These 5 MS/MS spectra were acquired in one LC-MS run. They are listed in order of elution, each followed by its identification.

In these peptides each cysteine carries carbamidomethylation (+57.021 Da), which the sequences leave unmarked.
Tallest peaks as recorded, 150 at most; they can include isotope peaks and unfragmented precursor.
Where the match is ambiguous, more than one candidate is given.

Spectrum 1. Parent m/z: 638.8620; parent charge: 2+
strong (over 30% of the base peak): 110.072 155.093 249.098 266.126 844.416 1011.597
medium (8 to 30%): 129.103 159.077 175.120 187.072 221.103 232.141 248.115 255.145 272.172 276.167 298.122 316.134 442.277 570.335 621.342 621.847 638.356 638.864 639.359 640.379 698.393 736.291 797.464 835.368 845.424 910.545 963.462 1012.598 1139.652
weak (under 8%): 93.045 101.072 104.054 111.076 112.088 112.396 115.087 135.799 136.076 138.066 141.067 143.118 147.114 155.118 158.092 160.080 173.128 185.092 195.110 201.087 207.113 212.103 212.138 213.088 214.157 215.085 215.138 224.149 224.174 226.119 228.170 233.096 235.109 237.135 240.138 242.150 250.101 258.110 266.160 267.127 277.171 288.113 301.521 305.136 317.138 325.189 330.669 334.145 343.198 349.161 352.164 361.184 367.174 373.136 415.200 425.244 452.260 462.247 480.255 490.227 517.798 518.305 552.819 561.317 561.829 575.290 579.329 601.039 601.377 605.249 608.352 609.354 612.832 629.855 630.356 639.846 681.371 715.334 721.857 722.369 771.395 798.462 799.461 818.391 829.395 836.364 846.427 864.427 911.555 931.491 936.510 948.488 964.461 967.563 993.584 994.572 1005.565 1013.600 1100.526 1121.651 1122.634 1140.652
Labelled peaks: 101.072 [immonium Q], 110.072 [immonium H], 111.076 [immonium H iso1], 112.088 [immonium R-NH3], 158.092 [y1-NH3], 175.120 [y1], 215.138 [int(TI)], 248.115 [b2-H2O], 249.098 [b2-NH3], 250.101 [b2-NH3 iso1], 255.145 [y2-NH3], 266.126 [b2], 267.127 [b2 iso1], 272.172 [y2], 325.189 [int(QTI-H2O)], 343.198 [int(QTI)], 349.161 [b3-H2O], 367.174 [b3], 442.277 [y4], 452.260 [a4], 462.247 [b4-H2O], 480.255 [b4], 561.317 [b5-H2O], 570.335 [y5], 579.329 [b5], 629.855 [p-H2O^2], 630.356 [p-H2O^2 iso1], 638.864 [p^2], 681.371 [y6-NH3], 698.393 [y6], 797.464 [y7], 798.462 [y7 iso1], 799.461 [y7 iso2], 910.545 [y8], 911.555 [y8 iso1], 993.584 [y9-H2O], 994.572 [y9-NH3], 1011.597 [y9], 1012.598 [y9 iso1], 1013.600 [y9 iso2], 1121.651 [y10-H2O], 1122.634 [y10-NH3], 1139.652 [y10], 1140.652 [y10 iso1]
Leading candidate: HQTIVQQGLPR
Confidence in the match: confident, 99%
Precursor mass error: +3.7 ppm | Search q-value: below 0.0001 | From protein: Putative cytochrome P450 (cyp8812, Q70AS0) | Precursor neutral mass: 1275.709 Da | Stretches of unproven order: G8-L9
Further peaks fit a co-eluting peptide: DAADVKDVHKVMDEEGR [z=3] - 187.072 [b2], 232.141 [y2], 258.110 [b3], 361.184 [y3], 373.136 [b4], 490.227 [y4], 605.249 [y5], 736.291 [y6], 835.368 [y7], 963.462 [y8]

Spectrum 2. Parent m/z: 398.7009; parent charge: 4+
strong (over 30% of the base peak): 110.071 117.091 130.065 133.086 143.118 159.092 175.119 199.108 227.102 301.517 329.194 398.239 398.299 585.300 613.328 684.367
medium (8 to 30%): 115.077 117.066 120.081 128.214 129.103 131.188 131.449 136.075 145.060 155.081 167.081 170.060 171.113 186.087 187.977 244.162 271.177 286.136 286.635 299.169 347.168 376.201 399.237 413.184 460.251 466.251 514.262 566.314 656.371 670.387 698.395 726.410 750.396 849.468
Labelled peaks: 110.071 [immonium H], 117.066 [a2], 145.060 [b2], 159.092 [immonium W], 175.119 [y1], 329.194 [y3], 413.184 [int(PEW)], 466.251 [y4], 750.396 [y7], 849.468 [y8]
Leading candidate: GSPEWWVANVHPGR
Confidence in the match: fairly confident, 90%
Precursor mass error: +3.3 ppm | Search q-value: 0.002 | From protein: Large ribosomal subunit protein uL16 (rplP, A0ABY6IAK6) | Precursor neutral mass: 1590.774 Da | Stretches of unproven order: G1-S2, P3-W6, A8-V10, P12-G13

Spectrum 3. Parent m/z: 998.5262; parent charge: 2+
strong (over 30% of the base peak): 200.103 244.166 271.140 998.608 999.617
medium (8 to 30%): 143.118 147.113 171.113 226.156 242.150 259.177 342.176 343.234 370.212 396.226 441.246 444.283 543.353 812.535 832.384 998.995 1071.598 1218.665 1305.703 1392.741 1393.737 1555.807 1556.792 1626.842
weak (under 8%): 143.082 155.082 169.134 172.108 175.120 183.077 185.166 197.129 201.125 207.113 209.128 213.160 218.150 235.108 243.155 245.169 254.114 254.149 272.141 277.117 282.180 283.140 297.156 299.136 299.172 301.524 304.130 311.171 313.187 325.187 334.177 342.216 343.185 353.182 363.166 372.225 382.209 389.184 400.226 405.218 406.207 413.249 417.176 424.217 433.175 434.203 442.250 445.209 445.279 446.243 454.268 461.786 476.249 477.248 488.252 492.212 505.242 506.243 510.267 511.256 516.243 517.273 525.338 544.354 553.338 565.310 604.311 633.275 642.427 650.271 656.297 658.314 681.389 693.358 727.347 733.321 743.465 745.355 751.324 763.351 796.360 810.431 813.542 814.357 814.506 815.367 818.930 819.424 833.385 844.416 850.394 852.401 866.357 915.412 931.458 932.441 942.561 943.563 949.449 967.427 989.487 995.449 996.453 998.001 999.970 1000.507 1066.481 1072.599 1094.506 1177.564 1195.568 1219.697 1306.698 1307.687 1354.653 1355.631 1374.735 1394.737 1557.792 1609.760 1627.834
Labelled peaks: 143.082 [int(AA)], 143.118 [a2], 147.113 [y1], 169.134 [int(VP-CO)], 171.113 [b2], 172.108 [int(AQ-CO)], 197.129 [int(VP)], 200.103 [int(AQ)], 201.125 [int(TV)], 207.113 [int(AY-CO)], 226.156 [y2-H2O], 235.108 [int(AY)], 242.150 [b3], 243.155 [b3 iso1], 244.166 [y2], 245.169 [y2 iso1], 271.140 [int(AAQ)], 272.141 [int(AAQ) iso1], 277.117 [int(FE)], 342.176 [int(AAQA)], 342.216 [a4], 343.234 [y3], 353.182 [b4-NH3], 363.166 [int(QAY)], 370.212 [b4], 413.249 [a5], 424.217 [b5-NH3], 434.203 [int(AQAY)], 441.246 [b5], 442.250 [b5 iso1], 444.283 [y4], 492.212 [int(SFEQ)], 525.338 [y5-H2O], 543.353 [y5], 544.354 [y5 iso1], 604.311 [b6], 642.427 [y6], 743.465 [y7], 814.506 [y8], 942.561 [y9], 943.563 [y9 iso1], 1071.598 [y10], 1072.599 [y10 iso1], 1218.665 [y11], 1305.703 [y12], 1306.698 [y12 iso1], 1374.735 [y13-H2O], 1392.741 [y13], 1393.737 [y13 iso1], 1394.737 [y13 iso2], 1555.807 [y14], 1626.842 [y15], 1627.834 [y15 iso1]
Leading candidate: VAAQAYSSFEQATVVTVPK
Confidence in the match: confident, 99%
Precursor mass error: +3.3 ppm | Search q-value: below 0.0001 | Precursor neutral mass: 1995.038 Da | Stretches of unproven order: V1-A2

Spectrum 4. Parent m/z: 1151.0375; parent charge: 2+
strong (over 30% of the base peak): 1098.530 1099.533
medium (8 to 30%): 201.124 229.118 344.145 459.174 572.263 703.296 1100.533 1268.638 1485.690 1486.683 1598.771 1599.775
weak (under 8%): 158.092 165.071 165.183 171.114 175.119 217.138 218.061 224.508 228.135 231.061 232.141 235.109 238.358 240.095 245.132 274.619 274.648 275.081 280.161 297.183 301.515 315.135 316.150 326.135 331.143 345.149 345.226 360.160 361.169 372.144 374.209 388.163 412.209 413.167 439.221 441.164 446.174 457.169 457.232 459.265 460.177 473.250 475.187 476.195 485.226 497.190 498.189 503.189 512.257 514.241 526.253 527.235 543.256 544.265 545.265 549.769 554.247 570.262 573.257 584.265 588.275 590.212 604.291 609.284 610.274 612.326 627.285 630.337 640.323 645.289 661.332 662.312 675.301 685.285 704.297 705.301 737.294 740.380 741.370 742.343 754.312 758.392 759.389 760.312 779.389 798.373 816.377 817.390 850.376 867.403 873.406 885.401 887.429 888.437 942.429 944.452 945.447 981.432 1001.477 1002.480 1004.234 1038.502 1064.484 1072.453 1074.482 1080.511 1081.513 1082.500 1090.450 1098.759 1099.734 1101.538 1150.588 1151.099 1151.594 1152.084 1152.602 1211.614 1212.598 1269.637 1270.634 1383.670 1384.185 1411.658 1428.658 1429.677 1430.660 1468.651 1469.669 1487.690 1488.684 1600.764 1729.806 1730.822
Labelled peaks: 158.092 [y1-NH3], 171.114 [int(LG)], 175.119 [y1], 201.124 [a2], 217.138 [int(LM-CO)], 218.061 [int(GC)], 228.135 [int(NL)], 229.118 [b2], 231.061 [int(DD)], 232.141 [y2], 245.132 [int(LM)], 275.081 [int(GCG)], 316.150 [a3], 326.135 [b3-H2O], 331.143 [int(LGC)], 344.145 [b3], 345.149 [b3 iso1], 345.226 [y3], 360.160 [int(DLM)], 388.163 [int(LGCG)], 441.164 [b4-H2O], 457.232 [int(IDDL)], 459.174 [b4], 459.265 [y4], 460.177 [b4 iso1], 475.187 [int(DDLM)], 544.265 [a5], 545.265 [a5 iso1], 549.769 [y11^2], 554.247 [b5-H2O], 572.263 [b5], 630.337 [y6], 675.301 [a6], 685.285 [b6-H2O], 703.296 [b6], 704.297 [b6 iso1], 705.301 [b6 iso2], 741.370 [y7-NH3], 758.392 [y7], 759.389 [y7 iso1], 798.373 [b7-H2O], 816.377 [b7], 873.406 [b8], 887.429 [y8], 888.437 [y8 iso1], 944.452 [y9], 945.447 [y9 iso1], 1001.477 [y10], 1002.480 [y10 iso1], 1072.453 [b10-H2O], 1080.511 [y11-H2O], 1081.513 [y11-NH3], 1090.450 [b10], 1098.530 [y11], 1099.533 [y11 iso1], 1100.533 [y11 iso2], 1101.538 [y11 iso3], 1211.614 [y12], 1268.638 [y13], 1269.637 [y13 iso1], 1270.634 [y13 iso2], 1411.658 [y14-NH3], 1428.658 [y14], 1468.651 [y15-NH3], 1485.690 [y15], 1486.683 [y15 iso1], 1487.690 [y15 iso2], 1488.684 [y15 iso3], 1598.771 [y16], 1599.775 [y16 iso1], 1729.806 [y17], 1730.822 [y17 iso1]
Leading candidate: DIDDLMLGCGLPGGEQGNNLGR
Confidence in the match: confident, 99%
Precursor mass error: +3.4 ppm | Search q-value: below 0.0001 | From protein: Acetyl-CoA C-acetyltransferase (OGH68_14165, A0ABY6I6G3) | Precursor neutral mass: 2300.060 Da | Stretches of unproven order: D1-I2, G17-N18

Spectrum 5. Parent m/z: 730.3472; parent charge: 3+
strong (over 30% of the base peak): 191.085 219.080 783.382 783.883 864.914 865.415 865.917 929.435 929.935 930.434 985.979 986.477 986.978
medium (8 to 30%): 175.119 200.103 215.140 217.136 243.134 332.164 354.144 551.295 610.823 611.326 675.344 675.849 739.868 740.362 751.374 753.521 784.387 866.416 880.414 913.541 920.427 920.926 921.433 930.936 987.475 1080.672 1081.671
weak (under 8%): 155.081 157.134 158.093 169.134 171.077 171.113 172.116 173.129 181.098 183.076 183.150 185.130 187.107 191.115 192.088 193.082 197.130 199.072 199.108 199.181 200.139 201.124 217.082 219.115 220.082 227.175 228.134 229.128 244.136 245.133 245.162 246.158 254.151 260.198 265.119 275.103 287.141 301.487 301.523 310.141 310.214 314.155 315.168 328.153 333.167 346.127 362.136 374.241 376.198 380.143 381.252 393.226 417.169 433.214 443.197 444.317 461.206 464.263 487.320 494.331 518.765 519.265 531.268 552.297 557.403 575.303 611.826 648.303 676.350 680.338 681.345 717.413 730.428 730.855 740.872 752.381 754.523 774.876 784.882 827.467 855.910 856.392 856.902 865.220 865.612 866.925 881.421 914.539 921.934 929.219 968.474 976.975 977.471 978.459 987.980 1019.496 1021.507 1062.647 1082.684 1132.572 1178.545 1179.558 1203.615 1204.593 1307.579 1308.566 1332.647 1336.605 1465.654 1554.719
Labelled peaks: 157.134 [int(AL-CO)], 158.093 [y1-NH3], 175.119 [y1], 185.130 [int(AL)], 191.085 [a2], 192.088 [a2 iso1], 199.072 [int(SE-H2O)], 215.140 [int(IE-CO)], 217.082 [int(SE)], 217.136 [int(MI-CO)], 219.080 [b2], 219.115 [int(AF)], 220.082 [b2 iso1], 229.128 [y2-NH3], 243.134 [int(IE)], 244.136 [int(IE) iso1], 245.133 [int(MI)], 246.158 [y2], 314.155 [b3-H2O], 332.164 [b3], 333.167 [b3 iso1], 346.127 [int(SEE)], 362.136 [int(EYS-H2O)], 376.198 [y3-NH3], 380.143 [int(EYS)], 393.226 [y3], 433.214 [a4], 443.197 [b4-H2O], 461.206 [b4], 464.263 [y4], 518.765 [y9^2], 519.265 [y9^2 iso1], 551.295 [y5], 552.297 [y5 iso1], 575.303 [y10^2], 610.823 [y11^2], 611.326 [y11^2 iso1], 611.826 [y11^2 iso2], 675.344 [y12^2], 675.849 [y12^2 iso1], 676.350 [y12^2 iso2], 680.338 [y6], 681.345 [y6 iso1], 739.868 [y13^2], 751.374 [y7], 752.381 [y7 iso1], 774.876 [y14-NH3^2], 783.382 [y14^2], 783.883 [y14^2 iso1], 784.387 [y14^2 iso2], 784.882 [y14^2 iso3], 855.910 [y15-H2O^2], 864.914 [y15^2], 865.415 [y15^2 iso1], 865.917 [y15^2 iso2], 866.416 [y15^2 iso3], 880.414 [y8], 881.421 [y8 iso1], 920.427 [y16-H2O^2], 920.926 [y16-H2O^2 iso1], 921.433 [y16-H2O^2 iso2], 921.934 [y16-H2O^2 iso3], 929.435 [y16^2], 929.935 [y16^2 iso1], 930.434 [y16^2 iso2], 930.936 [y16^2 iso3], 976.975 [y17-H2O^2], 977.471 [y17-NH3^2], 985.979 [y17^2], 986.477 [y17^2 iso1], 986.978 [y17^2 iso2], 987.475 [y17^2 iso3], 1019.496 [y9-NH3], 1132.572 [y10-NH3], 1203.615 [y11-NH3], 1332.647 [y12-NH3]
Leading candidate: SMIEYSEEALREAESAFAR
Confidence in the match: confident, 99%
Precursor mass error: +4.2 ppm | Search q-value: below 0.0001 | Precursor neutral mass: 2188.020 Da | Stretches of unproven order: S1-M2

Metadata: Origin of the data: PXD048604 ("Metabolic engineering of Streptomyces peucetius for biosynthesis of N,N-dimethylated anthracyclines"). The material is from Streptomyces peucetius subsp. caesius. The protease used was trypsin. The spectra come from Q Exactive HF, and fragmentation was by HCD.